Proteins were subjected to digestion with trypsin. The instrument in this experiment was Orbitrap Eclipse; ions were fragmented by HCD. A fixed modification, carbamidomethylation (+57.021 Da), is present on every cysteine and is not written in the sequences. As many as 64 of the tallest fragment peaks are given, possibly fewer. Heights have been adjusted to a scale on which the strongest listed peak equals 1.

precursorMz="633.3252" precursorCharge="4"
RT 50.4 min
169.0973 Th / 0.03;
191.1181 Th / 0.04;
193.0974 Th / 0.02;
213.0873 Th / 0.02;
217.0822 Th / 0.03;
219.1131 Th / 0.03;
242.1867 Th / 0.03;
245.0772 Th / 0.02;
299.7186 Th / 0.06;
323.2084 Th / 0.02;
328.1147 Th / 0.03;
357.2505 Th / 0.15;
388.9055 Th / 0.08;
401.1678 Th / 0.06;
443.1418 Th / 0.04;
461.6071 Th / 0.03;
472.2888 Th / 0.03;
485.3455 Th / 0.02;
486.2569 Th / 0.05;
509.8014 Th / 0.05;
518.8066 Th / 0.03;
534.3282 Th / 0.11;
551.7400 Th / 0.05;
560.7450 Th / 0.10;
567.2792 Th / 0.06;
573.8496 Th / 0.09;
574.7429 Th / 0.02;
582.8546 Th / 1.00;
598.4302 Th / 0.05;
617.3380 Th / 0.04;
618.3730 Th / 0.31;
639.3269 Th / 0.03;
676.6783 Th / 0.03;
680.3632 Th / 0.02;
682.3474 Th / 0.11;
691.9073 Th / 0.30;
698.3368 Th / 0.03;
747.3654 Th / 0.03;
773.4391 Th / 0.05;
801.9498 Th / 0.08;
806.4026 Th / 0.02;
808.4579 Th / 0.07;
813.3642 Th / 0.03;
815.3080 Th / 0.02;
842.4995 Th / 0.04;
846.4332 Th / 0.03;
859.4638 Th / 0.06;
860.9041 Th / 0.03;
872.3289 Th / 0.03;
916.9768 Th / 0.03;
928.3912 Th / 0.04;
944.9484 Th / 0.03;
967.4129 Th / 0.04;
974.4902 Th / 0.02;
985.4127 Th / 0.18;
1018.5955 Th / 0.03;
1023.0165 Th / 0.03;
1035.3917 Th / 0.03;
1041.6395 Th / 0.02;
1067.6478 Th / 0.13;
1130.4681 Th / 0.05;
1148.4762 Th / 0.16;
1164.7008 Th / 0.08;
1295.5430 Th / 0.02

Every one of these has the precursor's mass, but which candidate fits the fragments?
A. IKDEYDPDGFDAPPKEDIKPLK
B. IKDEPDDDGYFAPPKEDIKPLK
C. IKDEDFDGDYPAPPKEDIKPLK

B, sequence IKDEPDDDGYFAPPKEDIKPLK.

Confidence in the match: almost certain, 99%
Fragment assignments: 357.2505 (y3 +PLK), 485.3455 (y4 +K), 598.4302 (y5 +I), 299.7186 (y5++), 842.4995 (y7 +ED), 1067.6478 (y9 +PK), 534.3282 (y9++), 1164.7008 (y10 +P), 582.8546 (y10++), 388.9055 (y10+++), 618.3730 (y11++ +A), 691.9073 (y12++ +F), 461.6071 (y12+++), 773.4391 (y13++ +Y), 801.9498 (y14++ +G), 859.4638 (y15++ +D), 916.9768 (y16++ +D), 974.4902 (y17++ +D), 1023.0165 (y18++ +P), 682.3474 (y18+++), 806.4026 (y21+++ +KDE), 242.1867 (b2 +IK), 486.2569 (b4 +DE), 698.3368 (b6 +PD), 813.3642 (b7 +D), 928.3912 (b8 +D), 985.4127 (b9 +G), 1148.4762 (b10 +Y), 574.7429 (b10++), 1295.5430 (b11 +F), 573.8496 (y10-H2O++), 1130.4681 (b10-H2O), 169.0973 (int. AP), 191.1181 (int. FA-CO), 213.0873 (int. PD), 217.0822 (int. DE-CO), 219.1131 (int. FA), 245.0772 (int. DE), 323.2084 (int. PPK), 328.1147 (int. PDD), 443.1418 (int. PDDD), 567.2792 (int. PPKED), 680.3632 (int. PPKEDI)